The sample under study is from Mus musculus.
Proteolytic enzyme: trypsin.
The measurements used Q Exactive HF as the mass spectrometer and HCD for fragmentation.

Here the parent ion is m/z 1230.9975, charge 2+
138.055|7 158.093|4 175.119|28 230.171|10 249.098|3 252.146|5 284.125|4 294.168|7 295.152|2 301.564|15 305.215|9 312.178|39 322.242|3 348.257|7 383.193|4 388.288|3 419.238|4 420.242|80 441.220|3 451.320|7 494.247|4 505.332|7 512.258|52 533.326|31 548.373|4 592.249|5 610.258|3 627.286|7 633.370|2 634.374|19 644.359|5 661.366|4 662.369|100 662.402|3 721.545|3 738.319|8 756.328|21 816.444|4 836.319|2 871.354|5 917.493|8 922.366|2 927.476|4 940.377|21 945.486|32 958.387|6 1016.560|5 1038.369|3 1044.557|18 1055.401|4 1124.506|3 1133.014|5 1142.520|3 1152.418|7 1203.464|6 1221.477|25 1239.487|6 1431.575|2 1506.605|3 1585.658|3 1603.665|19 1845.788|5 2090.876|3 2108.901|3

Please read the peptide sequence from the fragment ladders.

The precursor appears at m/z 1230.9975 with charge 2+; its neutral mass is 2459.980 Da.

Take water plus a proton (19.018) as the start and read the y series from the C-terminus:
y1 175.119: +156.101 = R
y2 312.178: +137.059 = H
y3 441.220: +129.042 = E
y4 512.258: +71.038 = A
y5 627.286: +115.028 = D
y6 756.328: +129.042 = E
y7 871.354: +115.026 = D
From the end of the y ladder to the whole peptide (MH+): 1589.63 = residues left unassigned

The b ladder begins at 1.007 (a proton) and is read from the N-terminus:
b1 420.242: +419.235 = D with the terminal +304.21
b2 533.326: +113.084 = L/I
b3 662.369: +129.043 = E
b5 816.444: +154.075 = a gap, perhaps G + P
b6 945.486: +129.042 = E
b7 1044.557: +99.071 = V

b 1044.557 plus y 871.354 differs from the neutral mass plus two protons by 546.08 = residues left unassigned

These steps get as far as [+304.2071]-DLE<154.075>EV<546.08>DEDAEHR, leaving the gaps open. Each L may be isoleucine.

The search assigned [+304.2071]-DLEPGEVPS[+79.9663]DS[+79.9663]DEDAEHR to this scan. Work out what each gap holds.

- PG: calculated 154.074, observed 154.075
- PS[+79.9663]DS[+79.9663]: calculated 546.076, observed 546.08
The whole peptide comes to 2459.969 Da, against 2459.980 measured.

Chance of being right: 0.99
Fragment assignments:
y1: 175.119
y2: 312.178
y3: 441.220
y4: 512.258
y5: 627.286
y6: 756.328
y7: 871.354
b1: 420.242
b2: 533.326
b3: 662.369
b5: 816.444
b6: 945.486
b7: 1044.557
y1-NH3: 158.093
y2-H2O: 294.168
y2-NH3: 295.152
y4-H2O: 494.247
y5-NH3: 610.258
y6-H2O: 738.319
y8-H3PO4: 940.377
y9-H3PO4: 1055.401
b3-H2O: 644.359
b6-H2O: 927.476
a2: 505.332
a3: 634.374
a6: 917.493
a7: 1016.560
internal-EPG: 284.125
internal-PGEV: 383.193
tag ion: 305.215